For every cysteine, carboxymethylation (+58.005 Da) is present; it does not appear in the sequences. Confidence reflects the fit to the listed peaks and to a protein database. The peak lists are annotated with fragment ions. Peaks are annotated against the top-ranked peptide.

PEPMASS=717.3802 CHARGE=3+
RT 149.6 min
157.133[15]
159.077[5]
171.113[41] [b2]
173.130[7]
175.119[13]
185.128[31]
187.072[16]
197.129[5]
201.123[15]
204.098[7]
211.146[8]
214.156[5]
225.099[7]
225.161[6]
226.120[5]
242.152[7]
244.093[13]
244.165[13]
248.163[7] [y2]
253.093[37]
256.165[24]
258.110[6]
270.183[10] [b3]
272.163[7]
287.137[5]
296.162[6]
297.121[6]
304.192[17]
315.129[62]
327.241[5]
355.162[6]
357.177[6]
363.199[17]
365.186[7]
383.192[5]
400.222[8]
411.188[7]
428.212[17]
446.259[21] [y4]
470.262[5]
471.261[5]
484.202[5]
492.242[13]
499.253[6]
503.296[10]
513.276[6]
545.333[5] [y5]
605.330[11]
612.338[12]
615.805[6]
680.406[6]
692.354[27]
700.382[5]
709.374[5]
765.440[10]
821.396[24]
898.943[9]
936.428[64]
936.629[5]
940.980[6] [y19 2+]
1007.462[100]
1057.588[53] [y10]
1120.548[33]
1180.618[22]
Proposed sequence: VAVTSSSSSSSIPSAEKVPTTK
How sure: 0.90
Molecular formula: C90H156N24O36 | Precursor mass error: +3.4 ppm | Explained intensity: 15% | Backbone bonds with an ion: 6 of 21 | Neutral mass: 2149.119 Da | Stretches of unproven order: V1-A2, T4-I12, P13-K17, P19-T20, T21-K22
Another precursor seems to contribute: ADQLADESLESTR, charge 2, m/z 717.84; its peaks: y1 175.119, b2 187.072, b3 315.129, y3 363.199, y4 492.242, b5 499.253, y5 605.330, y8 936.428, y9 1007.462, y10 1120.548

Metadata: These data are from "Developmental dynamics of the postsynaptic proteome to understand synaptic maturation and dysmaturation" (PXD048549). Species listed for the study: Callithrix jacchus and Mus musculus. The study tracks how the protein composition of the postsynaptic density changes during brain development in mice (2 to 12 weeks) and common marmosets (0 to 24 months) using label-free proteomics of purified postsynaptic density fractions. This dataset holds a single marmoset brain run, so it supports no within-dataset comparison. Recorded for this sample: health: normal; time: adult; extract: postsynaptic density fraction. Protease: trypsin. Fragmentation by HCD; spectra measured on Q Exactive HF-X.